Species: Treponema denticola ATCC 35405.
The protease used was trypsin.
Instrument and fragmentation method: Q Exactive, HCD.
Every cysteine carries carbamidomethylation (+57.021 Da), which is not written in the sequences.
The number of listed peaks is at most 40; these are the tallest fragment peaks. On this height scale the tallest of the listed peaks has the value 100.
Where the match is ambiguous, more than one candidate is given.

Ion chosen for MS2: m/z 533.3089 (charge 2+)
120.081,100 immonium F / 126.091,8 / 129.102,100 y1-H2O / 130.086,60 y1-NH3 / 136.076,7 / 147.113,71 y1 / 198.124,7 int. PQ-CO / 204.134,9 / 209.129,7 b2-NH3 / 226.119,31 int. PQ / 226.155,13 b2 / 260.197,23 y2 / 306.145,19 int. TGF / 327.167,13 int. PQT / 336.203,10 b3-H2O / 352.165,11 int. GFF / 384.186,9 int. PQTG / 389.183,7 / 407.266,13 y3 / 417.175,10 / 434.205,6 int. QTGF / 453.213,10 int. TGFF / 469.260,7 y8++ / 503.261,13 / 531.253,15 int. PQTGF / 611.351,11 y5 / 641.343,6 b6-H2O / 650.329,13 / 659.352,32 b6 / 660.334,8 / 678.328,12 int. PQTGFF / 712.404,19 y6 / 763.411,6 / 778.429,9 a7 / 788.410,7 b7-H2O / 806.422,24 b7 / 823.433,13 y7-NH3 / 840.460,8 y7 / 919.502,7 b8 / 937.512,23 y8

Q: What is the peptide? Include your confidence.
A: KPQTGFFLK (almost certain, 99%)